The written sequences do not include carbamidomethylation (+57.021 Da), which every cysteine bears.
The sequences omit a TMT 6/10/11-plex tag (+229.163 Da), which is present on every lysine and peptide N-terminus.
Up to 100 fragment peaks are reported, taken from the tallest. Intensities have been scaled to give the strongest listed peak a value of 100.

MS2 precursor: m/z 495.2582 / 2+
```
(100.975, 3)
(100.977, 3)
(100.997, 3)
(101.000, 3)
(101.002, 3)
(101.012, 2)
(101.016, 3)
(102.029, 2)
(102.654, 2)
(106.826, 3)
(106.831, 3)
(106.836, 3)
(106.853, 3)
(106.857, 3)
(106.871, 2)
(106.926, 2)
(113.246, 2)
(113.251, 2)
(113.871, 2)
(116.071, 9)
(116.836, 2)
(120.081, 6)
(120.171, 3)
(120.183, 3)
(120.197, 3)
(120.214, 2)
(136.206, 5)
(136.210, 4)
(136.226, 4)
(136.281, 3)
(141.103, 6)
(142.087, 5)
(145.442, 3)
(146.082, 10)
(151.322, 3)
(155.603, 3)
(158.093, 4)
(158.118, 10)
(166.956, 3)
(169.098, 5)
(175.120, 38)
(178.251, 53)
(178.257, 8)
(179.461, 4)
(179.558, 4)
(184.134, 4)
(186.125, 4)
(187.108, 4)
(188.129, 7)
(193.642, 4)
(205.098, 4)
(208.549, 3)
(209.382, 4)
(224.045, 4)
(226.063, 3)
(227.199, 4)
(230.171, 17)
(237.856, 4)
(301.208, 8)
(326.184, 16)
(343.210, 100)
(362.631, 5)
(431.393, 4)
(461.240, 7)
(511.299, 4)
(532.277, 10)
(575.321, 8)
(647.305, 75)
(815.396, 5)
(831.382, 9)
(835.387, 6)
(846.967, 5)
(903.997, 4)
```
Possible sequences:
#1 ACADPAR: moderate, 80%
Ion assignments: 175.120 y1; 343.210 y3; 301.208 b1; 461.240 b2; 532.277 b3; 647.305 b4; 815.396 b6; 158.093 y1-NH3; 326.184 y3-NH3; 141.103 PA-CO internal; 169.098 PA internal; 230.171 tag ion

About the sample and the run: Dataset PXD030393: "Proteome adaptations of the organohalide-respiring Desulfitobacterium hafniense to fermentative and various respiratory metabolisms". Species: Desulfitobacterium hafniense DCB-2. Experimental condition: strain: DCB-2; material: cells; extract: OFF-Gel peptide fraction; fraction: 03. The digestion used trypsin. Fragmentation by HCD; spectra measured on Orbitrap Fusion Lumos.